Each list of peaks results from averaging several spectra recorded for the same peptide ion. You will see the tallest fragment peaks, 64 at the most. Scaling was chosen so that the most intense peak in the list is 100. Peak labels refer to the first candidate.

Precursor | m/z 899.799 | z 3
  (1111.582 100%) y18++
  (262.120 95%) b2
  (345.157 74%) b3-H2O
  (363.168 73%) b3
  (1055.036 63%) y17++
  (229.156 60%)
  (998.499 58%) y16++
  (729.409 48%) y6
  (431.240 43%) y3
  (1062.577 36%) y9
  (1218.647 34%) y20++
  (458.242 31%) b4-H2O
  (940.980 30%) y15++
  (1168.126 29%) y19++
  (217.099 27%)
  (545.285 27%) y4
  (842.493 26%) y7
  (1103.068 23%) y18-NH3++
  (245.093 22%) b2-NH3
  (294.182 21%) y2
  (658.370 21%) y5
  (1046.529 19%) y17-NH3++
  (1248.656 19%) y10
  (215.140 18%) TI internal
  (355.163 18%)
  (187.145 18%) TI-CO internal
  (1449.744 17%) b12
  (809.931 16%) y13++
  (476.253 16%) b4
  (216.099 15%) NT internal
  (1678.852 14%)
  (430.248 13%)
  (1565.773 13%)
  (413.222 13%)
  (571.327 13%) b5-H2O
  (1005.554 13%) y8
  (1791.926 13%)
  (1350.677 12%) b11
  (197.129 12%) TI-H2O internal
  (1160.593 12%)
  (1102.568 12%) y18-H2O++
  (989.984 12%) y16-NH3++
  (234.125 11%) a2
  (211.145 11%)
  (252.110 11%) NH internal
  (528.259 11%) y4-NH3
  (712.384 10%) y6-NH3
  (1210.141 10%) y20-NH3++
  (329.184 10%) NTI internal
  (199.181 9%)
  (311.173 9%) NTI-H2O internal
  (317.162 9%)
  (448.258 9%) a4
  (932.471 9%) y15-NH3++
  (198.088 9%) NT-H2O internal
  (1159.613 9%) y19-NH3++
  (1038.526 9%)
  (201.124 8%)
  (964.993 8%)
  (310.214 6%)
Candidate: FNTILIDFDRDVWGYIALNHFK
Match probability: 0.99
Backbone bonds with an ion: 17 of 21; Source protein: Adenylosuccinate lyase (purB, P0AB89); Residues: 264-285; Organism: Escherichia coli; Residues the ladder does not order: F1-N2, F8-D9, R10-D11, F21-K22

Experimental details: In terms of species, the sample is from Escherichia coli. The spectra were recorded with HCD fragmentation.